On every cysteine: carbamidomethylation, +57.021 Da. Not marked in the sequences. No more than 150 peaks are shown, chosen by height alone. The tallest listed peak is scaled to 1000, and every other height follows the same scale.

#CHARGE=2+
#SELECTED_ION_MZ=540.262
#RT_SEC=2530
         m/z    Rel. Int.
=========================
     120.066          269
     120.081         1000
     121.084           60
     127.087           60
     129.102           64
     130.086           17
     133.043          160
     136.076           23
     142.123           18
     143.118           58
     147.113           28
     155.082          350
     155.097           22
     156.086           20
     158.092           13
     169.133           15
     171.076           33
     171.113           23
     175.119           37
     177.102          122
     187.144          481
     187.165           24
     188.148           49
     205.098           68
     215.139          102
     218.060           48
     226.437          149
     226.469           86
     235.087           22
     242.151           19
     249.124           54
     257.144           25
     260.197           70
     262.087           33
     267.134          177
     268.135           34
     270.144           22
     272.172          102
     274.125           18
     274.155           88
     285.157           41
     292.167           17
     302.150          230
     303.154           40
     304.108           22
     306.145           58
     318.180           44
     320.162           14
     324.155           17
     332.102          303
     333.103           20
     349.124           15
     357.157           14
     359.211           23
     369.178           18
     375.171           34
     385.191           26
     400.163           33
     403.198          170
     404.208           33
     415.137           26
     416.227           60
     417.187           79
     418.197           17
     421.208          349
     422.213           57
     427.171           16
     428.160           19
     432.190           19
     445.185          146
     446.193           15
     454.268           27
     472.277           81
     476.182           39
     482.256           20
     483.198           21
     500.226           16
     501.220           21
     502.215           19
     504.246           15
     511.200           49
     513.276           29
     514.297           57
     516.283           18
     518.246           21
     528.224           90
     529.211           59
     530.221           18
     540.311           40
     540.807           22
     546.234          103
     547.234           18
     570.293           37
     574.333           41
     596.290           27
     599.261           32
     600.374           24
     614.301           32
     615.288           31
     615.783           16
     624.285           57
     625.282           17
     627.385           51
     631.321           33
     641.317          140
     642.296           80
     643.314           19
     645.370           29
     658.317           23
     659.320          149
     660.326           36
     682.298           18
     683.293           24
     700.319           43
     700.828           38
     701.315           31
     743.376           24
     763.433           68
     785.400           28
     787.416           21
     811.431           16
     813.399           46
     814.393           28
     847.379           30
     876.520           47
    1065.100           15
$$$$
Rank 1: TICGNIPGFT
Assignment confidence: confident, 99%
Also possible: none close
Mods: only the fixed ones | Calculated monoisotopic mass: 1078.5117 Da | Explained intensity: 65% | Backbone bonds with an ion: 8 of 9 | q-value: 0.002 | Protein: Fibrillin-2 (FBN2, P35556) | Protein's organism: Homo sapiens | Peptide ends: one end was not made by the enzyme | Stretches of unproven order: T1-I2
What each peak is:
ion	m/z
y1+ +T	120.066
y2+ +F	267.134
y3+ +G	324.155
y4+ +P	421.208
b2+ +TI	215.139
b3+ +C	375.171
b4+ +G	432.190
b5+ +N	546.234
b6+ +I	659.320
b8+ +PG	813.399
y2-H2O+	249.124
y3-H2O+	306.145
y4-H2O+	403.198
y5-H2O+	516.283
y8-H2O+	847.379
b3-H2O+	357.157
b5-H2O+	528.224
b5-NH3+	529.211
b6-NH3+	642.296
a2+	187.144
a6+	631.321
a8+	785.400
internal PG-CO	127.087
internal PG	155.082
internal GF-CO	177.102
internal GF	205.098
internal CG	218.060
internal IC	274.125
internal GNI	285.157
internal PGF	302.150
internal CGN	332.102
internal ICGN	445.185
imm. F	120.081
imm. C(cam)	133.043
imm. F iso1	121.084
internal PG iso1	156.086
a2+ iso1	188.148
y2+ iso1	268.135
internal PGF iso1	303.154
internal CGN iso1	333.103
y4+ iso1	422.213
internal ICGN iso1	446.193
b5+ iso1	547.234
b6+ iso1	660.326

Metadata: Sample source (organism): Homo sapiens. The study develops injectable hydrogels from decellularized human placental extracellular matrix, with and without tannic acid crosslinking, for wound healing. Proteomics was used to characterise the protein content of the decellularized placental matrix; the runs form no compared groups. The sample: material: decellularized placental extracellular matrix. For digestion, trypsin was used. Acquired on Orbitrap Exploris 480.